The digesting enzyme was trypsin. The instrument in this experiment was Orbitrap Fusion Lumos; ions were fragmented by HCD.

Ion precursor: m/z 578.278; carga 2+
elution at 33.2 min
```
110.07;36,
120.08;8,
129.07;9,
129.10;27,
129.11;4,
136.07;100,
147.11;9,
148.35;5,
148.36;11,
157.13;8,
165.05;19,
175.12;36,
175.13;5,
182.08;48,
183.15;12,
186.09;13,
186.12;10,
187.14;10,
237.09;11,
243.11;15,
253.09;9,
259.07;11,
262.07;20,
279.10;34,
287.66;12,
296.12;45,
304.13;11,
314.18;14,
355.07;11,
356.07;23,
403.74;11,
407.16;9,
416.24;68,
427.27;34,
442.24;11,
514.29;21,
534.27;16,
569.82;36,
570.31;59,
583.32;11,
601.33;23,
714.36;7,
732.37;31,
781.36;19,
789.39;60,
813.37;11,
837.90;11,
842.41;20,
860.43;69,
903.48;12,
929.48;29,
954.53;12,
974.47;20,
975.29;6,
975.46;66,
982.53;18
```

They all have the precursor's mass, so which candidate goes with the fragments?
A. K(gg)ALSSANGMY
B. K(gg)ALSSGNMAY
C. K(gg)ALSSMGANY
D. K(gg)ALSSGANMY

The answer is C.

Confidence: 99%
Ion assignments:
| m/z | ion |
|---|---|
| 129.07 | int GA |
| 136.07 | imm. Y |
| 182.08 | y1 |
| 186.09 | int AN |
| 243.11 | int GAN |
| 279.10 | y2-NH3 |
| 296.12 | y2 |
| 314.18 | b2 |
| 407.16 | y4-NH3 |
| 427.27 | b3 |
| 514.29 | b4 |
| 583.32 | b5-H2O |
| 601.33 | b5 |
| 714.36 | b6-H2O |
| 732.37 | b6 |
| 789.39 | b7 |
| 842.41 | b8-H2O |
| 860.43 | b8 |
| 974.47 | b9 |